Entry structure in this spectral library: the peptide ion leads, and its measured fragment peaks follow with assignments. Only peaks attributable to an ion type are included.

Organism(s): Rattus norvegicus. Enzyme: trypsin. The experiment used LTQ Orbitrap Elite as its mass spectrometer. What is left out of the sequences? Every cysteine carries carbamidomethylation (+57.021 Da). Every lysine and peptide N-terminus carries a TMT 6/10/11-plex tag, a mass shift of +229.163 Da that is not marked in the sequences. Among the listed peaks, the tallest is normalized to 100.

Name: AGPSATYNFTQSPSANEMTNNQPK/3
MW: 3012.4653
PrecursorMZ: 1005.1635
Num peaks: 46
101.071 4 imm. Q
120.081 16 imm. F
136.076 20 imm. Y
157.097 4 internal PS-CO
167.081 4 internal PS-H2O
185.092 6 internal PS
216.098 5 internal QS
230.113 5 internal TQ
230.170 22 tag ion
244.093 4 internal NE
278.114 7 internal YN
301.207 6 b1
358.229 5 b2
370.172 4 internal PSAN
376.276 14 y1
473.329 100 y2
499.215 7 internal PSANE
542.314 6 b4
583.377 4 y3-H2O
584.359 7 y3-NH3
601.388 9 y3
613.351 17 b5
686.404 3 a6
696.389 9 b6-H2O
714.399 28 b6
812.446 4 y5-NH3
829.472 11 y5
849.467 5 a7
877.462 16 b7
913.496 4 y6-NH3
930.521 14 y6
991.505 32 b8
1061.561 8 y7
1110.578 6 a9
1138.573 13 b9
1190.601 4 y8
1221.612 4 b10-H2O
1239.619 10 b10
1304.647 4 y9
1339.685 4 a11
1367.679 10 b11
1426.715 4 a12
1454.713 9 b12
1462.724 3 y11
1542.746 3 y12-NH3
1559.768 8 y12
Estimated probability: 0.99

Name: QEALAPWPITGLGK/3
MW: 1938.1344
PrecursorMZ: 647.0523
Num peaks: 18
102.055 13 imm. E
183.149 38 internal PI-CO
211.145 15 internal PI
230.170 69 tag ion
256.145 20 internal PW-CO
284.140 15 internal PW
312.193 14 internal PIT
376.275 38 y1
433.298 57 y2
487.275 10 b2
546.385 15 y3
558.307 38 b3
603.406 31 y4
671.393 58 b4
704.451 54 y5
742.431 100 b5
817.544 15 y6
914.591 31 y7
Estimated probability: 0.99

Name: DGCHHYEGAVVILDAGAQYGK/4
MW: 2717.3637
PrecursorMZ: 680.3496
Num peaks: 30
101.072 12 imm. Q
102.056 2 imm. E
110.072 9 imm. H
136.076 13 imm. Y
187.071 4 internal EG
200.103 6 internal AQ
229.118 6 internal LD
230.170 21 tag ion
244.093 7 internal DAG
257.124 3 internal GAQ
342.202 7 internal ILD
376.276 15 y1
418.687 11 b5 2+
433.297 74 y2
500.219 11 b6 2+
564.740 15 b7 2+
593.251 22 b8 2+
596.361 56 y3
628.769 82 b9 2+
671.311 3 a4
678.304 100 b10 2+
699.308 11 b4
707.393 12 y4-NH3
724.420 16 y4
727.838 76 b11 2+
784.380 17 b12 2+
795.455 3 y5
836.368 6 b5
852.477 6 y6
898.434 6 b14 2+
Estimated probability: 0.99